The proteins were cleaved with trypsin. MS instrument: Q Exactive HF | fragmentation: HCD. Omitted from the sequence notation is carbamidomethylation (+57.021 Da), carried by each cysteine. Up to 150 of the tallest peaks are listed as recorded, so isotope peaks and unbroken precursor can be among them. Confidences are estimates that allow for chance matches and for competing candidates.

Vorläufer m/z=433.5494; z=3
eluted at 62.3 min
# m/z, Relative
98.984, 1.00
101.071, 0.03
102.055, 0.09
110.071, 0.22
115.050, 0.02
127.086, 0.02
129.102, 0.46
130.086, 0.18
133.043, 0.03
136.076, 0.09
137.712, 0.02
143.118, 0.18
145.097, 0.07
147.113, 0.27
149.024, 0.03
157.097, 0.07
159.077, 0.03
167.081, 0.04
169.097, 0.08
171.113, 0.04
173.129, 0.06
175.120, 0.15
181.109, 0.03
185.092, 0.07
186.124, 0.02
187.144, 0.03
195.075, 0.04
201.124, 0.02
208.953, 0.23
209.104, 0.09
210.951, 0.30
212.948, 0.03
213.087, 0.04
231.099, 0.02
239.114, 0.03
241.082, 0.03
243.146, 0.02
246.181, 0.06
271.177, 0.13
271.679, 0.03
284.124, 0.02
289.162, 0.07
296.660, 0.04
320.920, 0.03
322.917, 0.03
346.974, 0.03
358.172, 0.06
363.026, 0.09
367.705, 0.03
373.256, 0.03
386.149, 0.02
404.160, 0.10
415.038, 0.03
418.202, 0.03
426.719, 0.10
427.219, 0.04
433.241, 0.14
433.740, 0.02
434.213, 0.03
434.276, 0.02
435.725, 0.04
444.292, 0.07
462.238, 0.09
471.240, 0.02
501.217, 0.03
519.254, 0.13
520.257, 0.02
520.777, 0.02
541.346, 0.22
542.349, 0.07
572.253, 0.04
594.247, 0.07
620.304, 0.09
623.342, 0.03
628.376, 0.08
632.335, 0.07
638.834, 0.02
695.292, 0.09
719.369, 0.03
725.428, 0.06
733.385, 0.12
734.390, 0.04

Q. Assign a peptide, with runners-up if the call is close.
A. EEVAHTLTENR, probability 99%

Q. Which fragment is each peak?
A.
a1: 102.055
imm(H): 110.071
y1: 175.120
a2: 231.099
b2-H2O: 241.082
y2: 289.162
y3: 418.202
y7-H2O 2+: 426.719
y7-H2O 2+ 13C: 427.219
y7 2+: 435.725
y8-H2O 2+: 462.238
y8 2+: 471.240
y4: 519.254
y4 13C: 520.257
y9 2+: 520.777
y5: 632.335
y6: 733.385
y6 13C: 734.390
Likely interfering peptide: CKDPAPSPAVVR/3 at m/z 432.90, with y3 373.256, b3 404.160, y4 444.292, b4 501.217, y5 541.346, b5 572.253, y6 628.376, y7 725.428